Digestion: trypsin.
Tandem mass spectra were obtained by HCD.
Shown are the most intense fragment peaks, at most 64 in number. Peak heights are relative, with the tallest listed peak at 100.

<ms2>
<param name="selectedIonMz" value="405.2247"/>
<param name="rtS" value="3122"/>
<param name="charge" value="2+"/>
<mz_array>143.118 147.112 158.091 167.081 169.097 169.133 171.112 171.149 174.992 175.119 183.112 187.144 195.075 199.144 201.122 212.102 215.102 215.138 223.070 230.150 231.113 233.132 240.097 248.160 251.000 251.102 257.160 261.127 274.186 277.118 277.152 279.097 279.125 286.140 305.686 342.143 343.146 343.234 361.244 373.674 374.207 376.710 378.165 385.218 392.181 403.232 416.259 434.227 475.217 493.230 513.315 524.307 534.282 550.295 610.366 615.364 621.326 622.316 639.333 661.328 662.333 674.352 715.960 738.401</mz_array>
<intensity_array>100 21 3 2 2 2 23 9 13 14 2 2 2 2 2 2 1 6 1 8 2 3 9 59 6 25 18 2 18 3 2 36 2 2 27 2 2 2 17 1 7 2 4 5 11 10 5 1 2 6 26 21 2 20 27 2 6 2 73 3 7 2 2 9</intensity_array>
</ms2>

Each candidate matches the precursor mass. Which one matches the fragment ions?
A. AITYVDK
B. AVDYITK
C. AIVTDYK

B = AVDYITK.

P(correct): 0.99
Peak assignments:
143.118	a2
639.333	y5
248.160	y2
279.097	internal DY
251.102	internal DY-CO
171.112	b2
147.112	y1
524.307	y4
361.244	y3
392.181	internal DYI
738.401	y6
230.150	y2-H2O
215.138	internal IT
493.230	internal DYIT
621.326	y5-H2O
378.165	internal VDY
286.140	b3
277.152	internal YI
187.144	internal IT-CO
343.234	y3-H2O
215.102	internal VD